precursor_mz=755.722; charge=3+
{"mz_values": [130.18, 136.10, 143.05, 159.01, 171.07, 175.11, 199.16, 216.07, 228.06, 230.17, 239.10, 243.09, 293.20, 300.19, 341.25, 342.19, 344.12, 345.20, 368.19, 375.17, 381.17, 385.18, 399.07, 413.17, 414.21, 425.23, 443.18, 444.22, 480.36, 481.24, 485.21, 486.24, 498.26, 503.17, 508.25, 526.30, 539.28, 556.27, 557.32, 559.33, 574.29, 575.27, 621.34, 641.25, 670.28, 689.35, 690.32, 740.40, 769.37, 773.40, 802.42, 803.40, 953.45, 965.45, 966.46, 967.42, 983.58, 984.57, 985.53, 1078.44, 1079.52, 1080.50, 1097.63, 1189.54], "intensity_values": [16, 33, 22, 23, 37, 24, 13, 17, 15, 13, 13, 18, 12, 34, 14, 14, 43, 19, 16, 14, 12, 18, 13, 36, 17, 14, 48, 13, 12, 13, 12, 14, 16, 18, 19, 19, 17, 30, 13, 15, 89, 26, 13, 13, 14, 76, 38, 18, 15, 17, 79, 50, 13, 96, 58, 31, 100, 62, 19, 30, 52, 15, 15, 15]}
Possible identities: {"TNQVISEWTQLYLDAQSLR": "99%"}
Mods: none | Theoretical neutral mass: 2264.1437 Da | Intensity explained: 51% | Cleavages seen: 12 of 18 | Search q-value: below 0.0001 | Protein's organism: Trichodesmium erythraeum
Peaks accounted for:
y1 +R	175.11
y3 +SL	375.17
y4 +Q	503.17
y5 +A	574.29
y6 +D	689.35
y7 +L	802.42
y8 +Y	965.45
y9 +L	1078.44
b2 +TN	216.07
b3 +Q	344.12
b4 +V	443.18
b5 +I	556.27
y4-H2O	485.21
y4-NH3	486.24
y10-NH3	1189.54
b4-H2O	425.23
b5-NH3	539.28
Imm-Y	136.10
Imm-W	159.01
b4 iso1	444.22
y5 iso1	575.27
y6 iso1	690.32
y7 iso1	803.40
y8 iso1	966.46

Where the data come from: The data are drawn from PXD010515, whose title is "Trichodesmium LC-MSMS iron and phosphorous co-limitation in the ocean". Species of origin: Trichodesmium erythraeum IMS101. Recorded for this sample: strain: IMS101. Proteolytic enzyme: trypsin. The spectra were recorded on Orbitrap Fusion. Fragment m/z values are accurate only to about 0.5.